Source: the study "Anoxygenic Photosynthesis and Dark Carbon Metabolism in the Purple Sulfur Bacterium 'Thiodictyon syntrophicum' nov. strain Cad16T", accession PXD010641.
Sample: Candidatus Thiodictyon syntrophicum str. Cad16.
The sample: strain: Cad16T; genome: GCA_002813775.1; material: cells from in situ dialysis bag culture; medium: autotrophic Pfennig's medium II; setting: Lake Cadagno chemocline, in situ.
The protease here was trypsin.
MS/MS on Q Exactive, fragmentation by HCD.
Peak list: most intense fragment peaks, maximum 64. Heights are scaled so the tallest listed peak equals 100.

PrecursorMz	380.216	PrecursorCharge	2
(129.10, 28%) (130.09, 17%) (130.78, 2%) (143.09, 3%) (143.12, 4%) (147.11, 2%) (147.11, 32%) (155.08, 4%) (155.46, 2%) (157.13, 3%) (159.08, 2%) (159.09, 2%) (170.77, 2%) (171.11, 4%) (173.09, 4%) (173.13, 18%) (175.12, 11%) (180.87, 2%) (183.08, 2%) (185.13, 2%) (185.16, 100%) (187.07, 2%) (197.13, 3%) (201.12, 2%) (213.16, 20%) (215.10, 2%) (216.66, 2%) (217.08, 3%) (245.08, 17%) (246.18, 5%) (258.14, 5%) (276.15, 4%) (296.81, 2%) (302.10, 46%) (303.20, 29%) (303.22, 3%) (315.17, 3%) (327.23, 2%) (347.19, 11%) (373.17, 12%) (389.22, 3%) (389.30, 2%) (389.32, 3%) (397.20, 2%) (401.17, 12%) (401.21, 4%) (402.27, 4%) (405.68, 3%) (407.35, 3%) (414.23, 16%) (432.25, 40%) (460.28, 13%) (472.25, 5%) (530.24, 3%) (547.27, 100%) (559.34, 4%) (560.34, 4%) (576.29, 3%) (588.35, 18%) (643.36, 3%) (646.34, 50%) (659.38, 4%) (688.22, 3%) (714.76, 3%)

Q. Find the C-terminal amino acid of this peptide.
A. That is lysine (K).

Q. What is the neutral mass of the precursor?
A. The calculation (m/z − 1.00728) × 2 returns 758.417 Da.

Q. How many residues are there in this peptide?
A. Its length is 7 residues.

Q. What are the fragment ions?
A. {"y1+ +K": 147.11, "y2+ +V": 246.18, "y3+ +G": 303.20, "y4+ +E": 432.25, "y5+ +D": 547.27, "y6+ +V": 646.34, "b2+ +LV": 213.16, "y1-H2O+": 129.10, "y1-NH3+": 130.09, "y4-H2O+": 414.23, "y5-NH3+": 530.24, "a2+": 185.16, "int(EG-CO)": 159.08, "int(EG)": 187.07, "int(VD)": 215.10, "int(DE-CO)": 217.08, "int(DE)": 245.08, "int(DEG)": 302.10, "int(VDEG)": 401.17}

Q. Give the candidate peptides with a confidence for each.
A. LVDEGVK (confidence 0.99)

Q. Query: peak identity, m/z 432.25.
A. The annotation at m/z 432.25 is y4+, which stands for the last 4 residues (EGVK), charge 1+.